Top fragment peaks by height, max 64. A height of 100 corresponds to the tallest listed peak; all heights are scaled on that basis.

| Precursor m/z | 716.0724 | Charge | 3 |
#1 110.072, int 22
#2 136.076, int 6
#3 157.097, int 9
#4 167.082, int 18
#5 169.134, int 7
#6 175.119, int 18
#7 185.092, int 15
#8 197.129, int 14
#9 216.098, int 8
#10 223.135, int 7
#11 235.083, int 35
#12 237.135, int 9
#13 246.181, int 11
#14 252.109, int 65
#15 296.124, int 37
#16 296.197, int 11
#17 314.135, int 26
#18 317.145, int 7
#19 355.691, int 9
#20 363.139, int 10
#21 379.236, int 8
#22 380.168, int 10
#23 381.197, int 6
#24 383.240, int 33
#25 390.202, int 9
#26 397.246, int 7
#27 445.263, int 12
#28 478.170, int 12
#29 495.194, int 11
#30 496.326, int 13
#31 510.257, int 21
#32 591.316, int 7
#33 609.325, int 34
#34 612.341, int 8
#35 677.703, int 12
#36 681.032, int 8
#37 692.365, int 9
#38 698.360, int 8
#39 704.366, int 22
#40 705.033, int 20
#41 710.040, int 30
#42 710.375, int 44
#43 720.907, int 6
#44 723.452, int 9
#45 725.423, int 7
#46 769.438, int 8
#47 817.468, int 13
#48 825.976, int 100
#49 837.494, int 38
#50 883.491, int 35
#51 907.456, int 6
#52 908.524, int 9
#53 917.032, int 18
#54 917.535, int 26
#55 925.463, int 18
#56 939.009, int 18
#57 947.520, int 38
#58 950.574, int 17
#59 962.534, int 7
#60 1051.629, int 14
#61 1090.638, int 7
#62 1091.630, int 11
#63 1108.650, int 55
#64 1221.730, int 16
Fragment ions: 246.181: y2, 383.240: y3, 496.326: y4, 723.452: y6, 837.494: y7, 950.574: y8, 1051.629: y9, 1108.650: y10, 1221.730: y11, 769.438: y14^2, 917.032: y17^2, 185.092: b2, 314.135: b3, 510.257: b5, 609.325: b6, 710.375: b7, 925.463: b9, 1090.638: y10-H2O, 1091.630: y10-NH3, 908.524: y17-NH3^2, 167.082: b2-H2O, 296.124: b3-H2O, 591.316: b6-H2O, 692.365: b7-H2O, 907.456: b9-H2O, 157.097: a2, 169.134: int. PV-CO, 197.129: int. PV, 216.098: int. SQ, 237.135: int. HV, 296.197: int. PVV, 317.145: int. TSQ, 397.246: int. PVVT, 110.072: immonium H, 917.535: y17^2+i
Possible sequences:
1. PSEPVVTSQLGTINNLIHVK (99%)
Modifications: none; Calculated monoisotopic mass: 2145.1794 Da; Precursor neutral mass: 2145.195 Da

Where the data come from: Species sampled: Homo sapiens. The method of fragmentation was HCD.